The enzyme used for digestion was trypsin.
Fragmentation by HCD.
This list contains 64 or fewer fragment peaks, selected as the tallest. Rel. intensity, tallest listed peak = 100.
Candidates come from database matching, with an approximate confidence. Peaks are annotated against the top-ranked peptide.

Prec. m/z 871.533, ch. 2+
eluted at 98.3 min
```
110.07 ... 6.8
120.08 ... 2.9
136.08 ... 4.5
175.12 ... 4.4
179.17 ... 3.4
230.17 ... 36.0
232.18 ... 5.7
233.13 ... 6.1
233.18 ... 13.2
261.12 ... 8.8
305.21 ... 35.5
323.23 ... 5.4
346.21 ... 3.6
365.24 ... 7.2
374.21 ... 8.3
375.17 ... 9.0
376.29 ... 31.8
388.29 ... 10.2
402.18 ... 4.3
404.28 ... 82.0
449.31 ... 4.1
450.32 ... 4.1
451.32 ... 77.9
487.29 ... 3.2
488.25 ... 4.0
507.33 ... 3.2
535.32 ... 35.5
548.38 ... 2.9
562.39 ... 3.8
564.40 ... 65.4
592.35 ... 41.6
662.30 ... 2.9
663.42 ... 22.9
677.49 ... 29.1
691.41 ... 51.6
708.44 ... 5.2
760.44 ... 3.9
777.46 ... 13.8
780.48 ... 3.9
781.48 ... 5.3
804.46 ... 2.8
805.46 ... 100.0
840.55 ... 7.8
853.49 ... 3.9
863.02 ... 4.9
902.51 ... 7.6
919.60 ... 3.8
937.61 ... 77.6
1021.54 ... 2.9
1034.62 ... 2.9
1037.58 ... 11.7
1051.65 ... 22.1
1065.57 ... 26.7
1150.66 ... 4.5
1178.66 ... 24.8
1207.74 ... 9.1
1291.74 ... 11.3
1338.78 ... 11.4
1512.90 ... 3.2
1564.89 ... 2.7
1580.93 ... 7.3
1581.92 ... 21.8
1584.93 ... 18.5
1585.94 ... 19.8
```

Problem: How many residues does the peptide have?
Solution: It has 10 residues.

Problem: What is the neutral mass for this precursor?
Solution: The m/z less the proton mass (1.00728), all multiplied by 2, is 1741.051 Da.

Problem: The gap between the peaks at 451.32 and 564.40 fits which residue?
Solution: Difference 113.08, in line with leucine or isoleucine (L/I) (residue mass 113.08).

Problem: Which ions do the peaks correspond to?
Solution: 805.46 (b5) | 404.28 (b1) | 451.32 (y1) | 937.61 (y5) | 564.40 (y2) | 691.41 (b4) | 592.35 (b3) | 535.32 (b2) | 305.21 (tag ion) | 376.29 (a1) | 677.49 (y3) | 1065.57 (b7) | 1178.66 (b8) | 663.42 (a4) | 1051.65 (y6) | 777.46 (a5) | 1037.58 (a7) | 1338.78 (y9) | 1291.74 (b9) | 1207.74 (y8) | 375.17 (internal-NPY) | 261.12 (internal-PY) | 374.21 (internal-PYI) | 840.55 (y4) | 902.51 (b6) | 233.13 (internal-PY-CO) | 863.02 (p-NH3++) | 136.08 (Y immonium) | 1150.66 (a8) | 402.18 (internal-MGVN) | 488.25 (internal-NPYI) | 507.33 (a2) | 487.29 (internal-PYIL) | 1034.62 (y6-NH3)

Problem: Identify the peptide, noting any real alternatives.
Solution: [+304.2071]-VMGVNPYILK[+304.2071]
Confidence in the match: near certain

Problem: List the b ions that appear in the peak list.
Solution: b1, b2, b3, b4, b5, b6, b7, b8 and b9.

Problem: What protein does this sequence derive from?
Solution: Ubiquinol-cytochrome c reductase complex assembly factor 1 (UQCC1, Q9NVA1, Homo sapiens), residues 189 to 198.

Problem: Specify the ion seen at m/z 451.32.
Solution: At m/z 451.32 the ion is y1, which denotes the last residue (K), charge 1+.

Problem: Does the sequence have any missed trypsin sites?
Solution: None.